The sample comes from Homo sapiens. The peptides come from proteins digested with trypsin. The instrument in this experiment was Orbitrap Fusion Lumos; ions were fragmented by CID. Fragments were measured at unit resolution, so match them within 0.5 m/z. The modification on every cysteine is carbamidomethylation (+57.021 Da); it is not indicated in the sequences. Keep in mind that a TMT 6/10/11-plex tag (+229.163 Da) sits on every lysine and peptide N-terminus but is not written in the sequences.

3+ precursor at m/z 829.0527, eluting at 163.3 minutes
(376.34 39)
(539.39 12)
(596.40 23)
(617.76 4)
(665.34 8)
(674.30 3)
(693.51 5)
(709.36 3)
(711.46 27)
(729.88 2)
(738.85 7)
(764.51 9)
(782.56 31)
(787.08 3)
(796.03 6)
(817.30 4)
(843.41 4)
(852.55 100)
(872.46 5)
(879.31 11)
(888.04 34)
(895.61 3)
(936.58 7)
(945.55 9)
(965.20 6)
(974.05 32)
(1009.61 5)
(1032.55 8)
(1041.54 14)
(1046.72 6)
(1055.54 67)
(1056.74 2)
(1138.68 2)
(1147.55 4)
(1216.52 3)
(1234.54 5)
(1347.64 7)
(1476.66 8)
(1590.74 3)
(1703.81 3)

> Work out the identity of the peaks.
y1 +K = 376.34 | y2 +Y = 539.39 | y3 +G = 596.40 | y4 +D = 711.46 | y5 +A = 782.56 | y6 +L = 895.61 | y7 +N = 1009.61 | y8 +E = 1138.68 | b4 = 709.36 | b5 +Y = 872.46 | b6 +C = 1032.55 | b7 +D = 1147.55 | b8 +S = 1234.54 | b9 +L = 1347.64 | b9(2+) = 674.30 | b10 +E = 1476.66 | b10(2+) = 738.85 | b11 +N = 1590.74 | b11(2+) = 796.03 | b12 +L = 1703.81 | b12(2+) = 852.55 | b13(2+) +A = 888.04 | b14(2+) +D = 945.55 | b15(2+) +G = 974.05 | y4-H2O = 693.51 | y5-H2O = 764.51 | b8-H2O = 1216.52 | b9-H2O(2+) = 665.34 | b10-H2O(2+) = 729.88 | b11-H2O(2+) = 787.08 | b12-H2O(2+) = 843.41 | b14-H2O(2+) = 936.58 | b15-H2O(2+) = 965.20 | b13-H2O(2+) or b13-NH3(2+) = 879.31

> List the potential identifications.
FDGCYCDSLENLADGYK
Certainty: 0.99